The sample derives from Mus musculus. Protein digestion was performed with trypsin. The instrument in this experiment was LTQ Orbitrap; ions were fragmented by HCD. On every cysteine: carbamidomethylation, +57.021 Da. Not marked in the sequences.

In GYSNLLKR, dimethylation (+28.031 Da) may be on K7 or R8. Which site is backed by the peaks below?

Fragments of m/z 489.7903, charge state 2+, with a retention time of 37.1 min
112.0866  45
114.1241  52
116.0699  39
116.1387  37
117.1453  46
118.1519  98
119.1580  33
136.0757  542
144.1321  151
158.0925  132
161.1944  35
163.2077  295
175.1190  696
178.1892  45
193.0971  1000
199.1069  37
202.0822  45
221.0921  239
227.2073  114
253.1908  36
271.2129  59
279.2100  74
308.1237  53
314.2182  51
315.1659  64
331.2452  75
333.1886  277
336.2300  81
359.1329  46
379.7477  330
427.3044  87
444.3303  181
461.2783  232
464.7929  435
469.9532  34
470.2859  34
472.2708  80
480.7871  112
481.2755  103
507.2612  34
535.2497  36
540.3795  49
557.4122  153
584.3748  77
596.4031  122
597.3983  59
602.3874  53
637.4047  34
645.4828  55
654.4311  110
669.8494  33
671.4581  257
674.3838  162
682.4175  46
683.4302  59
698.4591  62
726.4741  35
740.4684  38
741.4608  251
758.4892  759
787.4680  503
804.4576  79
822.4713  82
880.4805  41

So it is K7: GYSNLLK(+28.03)R. The observation of y1 at 175.1190 and b7 at 804.4576 is consistent with K7 and inconsistent with R8.

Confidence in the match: high
Assignments:
- immonium R-17, 112.0866
- immonium Y, 136.0757
- y1-17, 158.0925
- y1, 175.1190
- a2, 193.0971
- int(SN), 202.0822
- b2, 221.0921
- y4(2+), 279.2100
- b3, 308.1237
- y2-17, 314.2182
- int(SNL), 315.1659
- y2, 331.2452
- y5(2+), 336.2300
- y6(2+), 379.7477
- y3-17, 427.3044
- y3, 444.3303
- y7(2+), 461.2783
- prec-18(2+), 480.7871
- prec-17(2+), 481.2755
- b5, 535.2497
- y4, 557.4122
- y5-17, 654.4311
- y5, 671.4581
- y6-17, 741.4608
- y6, 758.4892
- b7, 804.4576